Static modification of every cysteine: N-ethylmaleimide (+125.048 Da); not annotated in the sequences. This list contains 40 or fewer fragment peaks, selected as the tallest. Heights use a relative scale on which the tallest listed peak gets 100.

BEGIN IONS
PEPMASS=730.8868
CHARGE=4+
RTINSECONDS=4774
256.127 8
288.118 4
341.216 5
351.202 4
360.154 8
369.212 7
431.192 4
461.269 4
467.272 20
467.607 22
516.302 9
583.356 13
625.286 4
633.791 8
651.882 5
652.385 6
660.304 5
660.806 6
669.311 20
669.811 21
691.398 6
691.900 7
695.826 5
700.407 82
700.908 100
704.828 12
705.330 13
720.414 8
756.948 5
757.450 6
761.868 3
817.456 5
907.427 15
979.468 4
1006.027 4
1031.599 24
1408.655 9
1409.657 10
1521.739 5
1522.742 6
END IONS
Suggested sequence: DATPNTHVAPFDAALPGTLPTLHPTPLR - strong, 90%
Chemical formula: C132H206N36O39 | Calculated monoisotopic mass: 2919.5243 Da | Error: -2.1 ppm | Explained intensity: 94% | Measured neutral mass: 2919.518 Da | Specificity: one end was not made by the enzyme | Stretches of unproven order: D1-T3, P4-A9, P10-D12, G17-L19, P20-L22, P24-R28
Assignments: y5 at 583.36, y6 at 720.41, y9 at 1031.60, y9(2+) at 516.30, y12(2+) at 651.88, y13(2+) at 700.41, y13(3+) at 467.27, y14(2+) at 756.95, b3 at 288.12, b9 at 907.43, b12(2+) at 633.79, b13(2+) at 669.31, b14 at 1408.66, b14(2+) at 704.83, b15 at 1521.74, y13-H2O(2+) at 691.40, y13-NH3(2+) at 691.90, b13-H2O(2+) at 660.30, b14-H2O(2+) at 695.83, int(PGT) at 256.13, int(PFD) at 360.15, int(LPGT) at 369.21, int(APFD) at 431.19, y13(3+) M+1 at 467.61, y12(2+) M+1 at 652.39, b13-H2O(2+) M+1 at 660.81, b13(2+) M+1 at 669.81, y13(2+) M+1 at 700.91, b14(2+) M+1 at 705.33, y14(2+) M+1 at 757.45, b14 M+1 at 1409.66, b15 M+1 at 1522.74

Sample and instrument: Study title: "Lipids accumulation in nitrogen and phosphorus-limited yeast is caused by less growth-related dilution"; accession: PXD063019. Organisms in this study: Yarrowia lipolytica and Rhodotorula toruloides. Sample details: strain: IFO0880; material: cells; method: label-free data-dependent acquisition, Orbitrap Fusion Lumos. Digest: trypsin. Fragmentation mode: HCD.